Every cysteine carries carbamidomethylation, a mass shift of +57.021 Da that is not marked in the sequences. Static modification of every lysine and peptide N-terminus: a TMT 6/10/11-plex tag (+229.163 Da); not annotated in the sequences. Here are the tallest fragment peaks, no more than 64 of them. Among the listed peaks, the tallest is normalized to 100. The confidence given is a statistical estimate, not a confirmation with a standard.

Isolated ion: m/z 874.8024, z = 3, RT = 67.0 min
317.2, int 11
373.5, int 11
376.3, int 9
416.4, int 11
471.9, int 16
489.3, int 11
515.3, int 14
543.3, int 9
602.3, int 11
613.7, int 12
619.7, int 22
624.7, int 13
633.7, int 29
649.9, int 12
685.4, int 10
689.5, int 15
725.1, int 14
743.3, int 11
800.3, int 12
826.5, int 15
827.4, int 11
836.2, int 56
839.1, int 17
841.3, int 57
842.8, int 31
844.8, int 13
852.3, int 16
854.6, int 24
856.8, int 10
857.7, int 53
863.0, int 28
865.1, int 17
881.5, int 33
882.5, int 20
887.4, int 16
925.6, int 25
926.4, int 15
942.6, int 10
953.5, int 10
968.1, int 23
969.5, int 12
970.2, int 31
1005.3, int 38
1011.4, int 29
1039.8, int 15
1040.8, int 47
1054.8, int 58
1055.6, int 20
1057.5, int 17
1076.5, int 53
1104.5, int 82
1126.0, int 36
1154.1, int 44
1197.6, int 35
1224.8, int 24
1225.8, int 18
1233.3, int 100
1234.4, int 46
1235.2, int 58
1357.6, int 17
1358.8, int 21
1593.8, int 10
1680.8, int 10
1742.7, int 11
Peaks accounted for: y22++ 1104.5; y21++ 1054.8; y17++ 841.3; b14++ 836.2; b20++ 1076.5; b19++ 1040.8; y23++ 1154.1; b18++ 1005.3; b21++ 1126.0; y13 1197.6; y9 881.5; b10++ 633.7; b7-NH3 925.6; b23++ 1224.8; y9 M+1 882.5; y14 1357.6; b7++ 471.9; b5 689.5; y11 or b8 1039.8; b7-NH3 M+1 926.4; b3 515.3; b17++ 969.5; b1 317.2; b4 602.3; b2 416.4; y7 685.4; b7 942.6; y17 1680.8; y5 543.3
First choice: SVVSSPRPPECSASAPVAAAVPTR
Reliability: 0.99
Elemental formula: C109[13C]4H189N32[15N]O36S; Theoretical neutral mass: 2621.3798 Da; Error: +2.1 ppm; Intensity explained: 51%; Bonds covered: 16 of 23; Protein match: Coiled-coil alpha-helical rod protein 1 (CCHCR1, Q8TD31); Protein positions: 714-737; Taxon: Homo sapiens; Precursor neutral mass: 2621.385 Da

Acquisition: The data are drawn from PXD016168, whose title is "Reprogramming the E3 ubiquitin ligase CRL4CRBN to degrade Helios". Organism: Homo sapiens. Sample conditions: run type: fraction series; strain: Jurkat; material: cells; health: T-cell acute lymphoblastic leukemia cell line; time: 4 hours; tmt channels: vehicle (DMSO) x3, ALV1 1 µM, ALV2 1 µM; fraction: 7. Digestion protease: trypsin. The mass spectrometer used was Orbitrap Fusion Lumos, with CID as the fragmentation method. Expect fragment mass errors of up to 0.5 m/z.